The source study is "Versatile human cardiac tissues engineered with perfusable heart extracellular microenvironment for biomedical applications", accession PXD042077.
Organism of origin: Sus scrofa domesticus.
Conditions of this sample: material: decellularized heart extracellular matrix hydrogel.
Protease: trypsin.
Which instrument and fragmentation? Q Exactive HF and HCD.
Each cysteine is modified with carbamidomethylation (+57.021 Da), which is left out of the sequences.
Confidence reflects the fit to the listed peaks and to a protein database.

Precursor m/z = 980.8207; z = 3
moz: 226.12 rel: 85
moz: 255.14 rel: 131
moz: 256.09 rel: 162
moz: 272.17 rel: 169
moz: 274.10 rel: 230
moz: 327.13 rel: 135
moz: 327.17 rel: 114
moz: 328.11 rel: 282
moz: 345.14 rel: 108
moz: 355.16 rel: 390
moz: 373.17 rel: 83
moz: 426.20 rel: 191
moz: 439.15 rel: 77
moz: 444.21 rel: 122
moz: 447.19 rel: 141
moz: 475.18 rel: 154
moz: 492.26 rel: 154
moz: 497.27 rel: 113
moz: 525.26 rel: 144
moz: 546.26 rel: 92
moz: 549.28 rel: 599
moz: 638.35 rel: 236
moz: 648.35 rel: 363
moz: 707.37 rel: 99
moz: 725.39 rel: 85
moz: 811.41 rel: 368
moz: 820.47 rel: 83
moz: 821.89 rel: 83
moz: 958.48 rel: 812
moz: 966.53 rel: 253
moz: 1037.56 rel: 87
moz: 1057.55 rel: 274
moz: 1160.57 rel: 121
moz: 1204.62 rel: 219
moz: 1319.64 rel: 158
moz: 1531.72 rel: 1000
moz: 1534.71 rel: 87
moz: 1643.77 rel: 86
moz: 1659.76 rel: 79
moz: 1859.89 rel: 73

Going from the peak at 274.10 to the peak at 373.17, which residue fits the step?
The observed gap, 99.07, agrees with the residue mass of valine (V), 99.07.

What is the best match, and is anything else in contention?
GDTVAPGAEGLLSLQPDDFVFYVGGYPR - 99%

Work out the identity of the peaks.
ion	m/z
int QP	226.12
y2-NH3	255.14
b3-H2O	256.09
y2	272.17
b3	274.10
int PDD	328.11
b4-H2O	355.16
b4	373.17
b5-H2O	426.20
b5	444.21
int PDDF	475.18
y4	492.26
int PGAEGL	525.26
y5	549.28
y6	648.35
y7	811.41
y14-NH3++	821.89
y8	958.48
y9	1057.55
y10	1204.62
y11	1319.64
y13	1531.72
y16	1859.89

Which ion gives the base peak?
Ion: y13. m/z: 1531.72. Corresponds to the last 13 residues (PDDFVFYVGGYPR), charge 1+.